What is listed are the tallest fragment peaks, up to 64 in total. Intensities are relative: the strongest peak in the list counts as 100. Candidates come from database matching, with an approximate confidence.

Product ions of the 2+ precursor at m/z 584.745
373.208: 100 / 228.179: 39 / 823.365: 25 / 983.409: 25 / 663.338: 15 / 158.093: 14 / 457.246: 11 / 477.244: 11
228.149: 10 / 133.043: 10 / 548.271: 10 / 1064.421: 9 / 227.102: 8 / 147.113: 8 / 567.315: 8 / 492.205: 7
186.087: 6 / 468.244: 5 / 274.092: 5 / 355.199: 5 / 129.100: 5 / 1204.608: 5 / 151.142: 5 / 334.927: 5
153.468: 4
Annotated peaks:
477.244,y4
663.338,y6
823.365,y7
983.409,y8
492.205,y8²⁺
186.087,b2
158.093,a2
133.043,Imm-C(cam)
Likeliest peptide: NAC(cam)C(cam)SVNTSR
Assignment confidence: good
Chemical formula: C42H73N17O18S2
Calculated monoisotopic mass: 1167.4761 Da
Explained intensity: 32%
Cleavages seen: 4 of 9
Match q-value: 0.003
Measured neutral mass: 1167.475 Da

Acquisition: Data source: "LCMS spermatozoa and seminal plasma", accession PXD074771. Species: Equus caballus. Conditions of this sample: material: spermatozoa (semen pellet). The proteins underwent trypsin digestion. Precursors were fragmented using HCD; instrument: Q Exactive HF.